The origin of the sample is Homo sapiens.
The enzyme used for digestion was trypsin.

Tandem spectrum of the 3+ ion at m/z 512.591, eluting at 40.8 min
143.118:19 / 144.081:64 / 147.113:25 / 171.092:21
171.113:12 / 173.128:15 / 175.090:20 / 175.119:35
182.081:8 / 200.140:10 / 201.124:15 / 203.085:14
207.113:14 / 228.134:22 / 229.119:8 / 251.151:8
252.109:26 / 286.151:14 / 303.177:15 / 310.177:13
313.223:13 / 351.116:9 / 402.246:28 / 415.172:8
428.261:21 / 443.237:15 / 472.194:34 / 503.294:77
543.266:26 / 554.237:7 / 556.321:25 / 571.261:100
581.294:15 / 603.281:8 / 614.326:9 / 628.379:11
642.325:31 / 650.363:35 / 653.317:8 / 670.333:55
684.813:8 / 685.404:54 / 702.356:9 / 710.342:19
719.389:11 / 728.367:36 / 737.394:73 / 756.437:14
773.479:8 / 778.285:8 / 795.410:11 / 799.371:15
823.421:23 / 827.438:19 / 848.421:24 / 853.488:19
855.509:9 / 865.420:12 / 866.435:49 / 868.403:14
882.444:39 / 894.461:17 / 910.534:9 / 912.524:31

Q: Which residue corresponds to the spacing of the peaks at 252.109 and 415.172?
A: The gap comes to 163.063. The residue that fits is tyrosine (Y), residue mass 163.063.

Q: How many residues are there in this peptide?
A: 13 residues in total.

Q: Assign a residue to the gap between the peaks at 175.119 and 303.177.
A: Peak-to-peak difference 128.058; matches glutamine (Q), residue mass 128.059.

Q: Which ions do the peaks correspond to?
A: {"175.119": "y1 +R", "303.177": "y2 +Q", "402.246": "y3 +V", "503.294": "y4 +T", "650.363": "y5 +F", "737.394": "y6 +S", "866.435": "y7 +E", "252.109": "b2 +HN", "415.172": "b3 +Y", "472.194": "b4 +G", "571.261": "b5 +V", "670.333": "b6 +V", "799.371": "b7 +E", "286.151": "y2-NH3", "719.389": "y6-H2O", "848.421": "y7-H2O", "554.237": "b5-NH3", "543.266": "a5", "173.128": "internal TV-CO", "200.140": "internal VQ-CO", "201.124": "internal TV", "228.134": "internal VQ", "229.119": "internal VE"}

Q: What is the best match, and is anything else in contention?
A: HNYGVVESFTVQR
Confidence: 99%

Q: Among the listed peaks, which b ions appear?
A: b2, b3, b4, b5, b6 and b7.

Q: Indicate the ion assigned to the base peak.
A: m/z 571.261 represents b5, namely the first 5 residues (HNYGV), charge 1+.

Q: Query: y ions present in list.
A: y1, y2, y3, y4, y5, y6 and y7.

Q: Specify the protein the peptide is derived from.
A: HLA class II histocompatibility antigen, DRB1 beta chain (HLA-DRB1, P01911), residues 110 to 122.